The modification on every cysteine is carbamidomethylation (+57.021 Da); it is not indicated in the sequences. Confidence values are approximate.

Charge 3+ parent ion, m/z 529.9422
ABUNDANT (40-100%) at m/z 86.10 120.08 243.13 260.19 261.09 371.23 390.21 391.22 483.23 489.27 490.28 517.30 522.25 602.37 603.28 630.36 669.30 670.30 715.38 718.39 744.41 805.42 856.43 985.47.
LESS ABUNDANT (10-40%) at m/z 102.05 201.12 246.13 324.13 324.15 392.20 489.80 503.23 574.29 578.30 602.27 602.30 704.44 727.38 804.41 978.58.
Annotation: 86.10 imm. L/I, 102.05 imm. E, 243.13 b2, 371.23 y3-H2O, 503.23 b4, 517.30 y4, 574.29 a5, 602.30 b5, 715.38 b6, 727.38 y6-NH3, 744.41 y6, 856.43 y7-NH3
Candidate: LEMEVLENLQELK, probability 0.90
Elemental formula: C69H118N16O24S; Error: -11.2 ppm; Backbone bonds with an ion: 6 of 12; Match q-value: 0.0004; From protein: Splicing factor YJU2 (YJU2, Q9BW85); Residues: 146-158; Species: Homo sapiens; Measured neutral mass: 1586.805 Da

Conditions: The sample was prepared from Homo sapiens. Sample details: material: induced pluripotent stem cells; strain: 32R1-P32. Proteins were cut into peptides with trypsin. Instrument used: TripleTOF 5600.